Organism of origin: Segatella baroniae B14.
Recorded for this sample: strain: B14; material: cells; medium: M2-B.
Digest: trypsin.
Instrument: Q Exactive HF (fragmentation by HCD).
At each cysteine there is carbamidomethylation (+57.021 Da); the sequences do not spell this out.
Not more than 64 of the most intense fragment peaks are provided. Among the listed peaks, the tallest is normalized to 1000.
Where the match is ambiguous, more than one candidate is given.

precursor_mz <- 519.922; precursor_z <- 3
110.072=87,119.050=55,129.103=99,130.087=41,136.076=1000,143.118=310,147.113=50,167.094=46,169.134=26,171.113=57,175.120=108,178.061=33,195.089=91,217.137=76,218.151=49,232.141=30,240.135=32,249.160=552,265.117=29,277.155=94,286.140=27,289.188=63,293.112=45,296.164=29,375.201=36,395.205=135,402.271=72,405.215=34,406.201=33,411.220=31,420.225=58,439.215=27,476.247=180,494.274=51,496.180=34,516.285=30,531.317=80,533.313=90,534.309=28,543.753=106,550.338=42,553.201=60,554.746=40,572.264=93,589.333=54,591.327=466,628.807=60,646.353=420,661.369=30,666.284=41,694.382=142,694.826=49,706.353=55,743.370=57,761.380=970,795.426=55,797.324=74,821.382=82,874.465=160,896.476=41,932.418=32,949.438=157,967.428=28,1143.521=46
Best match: GIMIGHQDDPVYGR
Match confidence: 99%
Calculated monoisotopic mass: 1556.7406 Da | Explained intensity: 43% | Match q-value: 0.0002 | Protein: Mannan endo-1,4-beta-mannosidase (PBR_0356, D8DY07) | Position in protein: 41-54 | Residues the ladder does not order: G1-I2
Annotated peaks: 175.120 [y1], 232.141 [y2], 395.205 [y3], 494.274 [y4], 591.327 [y5], 296.164 [y5(2+)], 706.353 [y6], 821.382 [y7], 949.438 [y8], 543.753 [y9(2+)], 1143.521 [y10], 572.264 [y10(2+)], 628.807 [y11(2+)], 171.113 [b2], 967.428 [b9], 932.418 [y8-NH3], 143.118 [a2], 167.094 [int GH-CO], 195.089 [int GH], 439.215 [int MIGH], 496.180 [int HQDD], 110.072 [imm H], 136.076 [imm Y]
Apparently also in the isolation window: KQYLQTTYELAAK (3+), giving 147.113 [y1], 218.151 [y2], 289.188 [y3], 402.271 [y4], 420.225 [b3], 531.317 [y5], 533.313 [b4], 661.369 [b5], 694.382 [y6], 795.426 [y7], 896.476 [y8]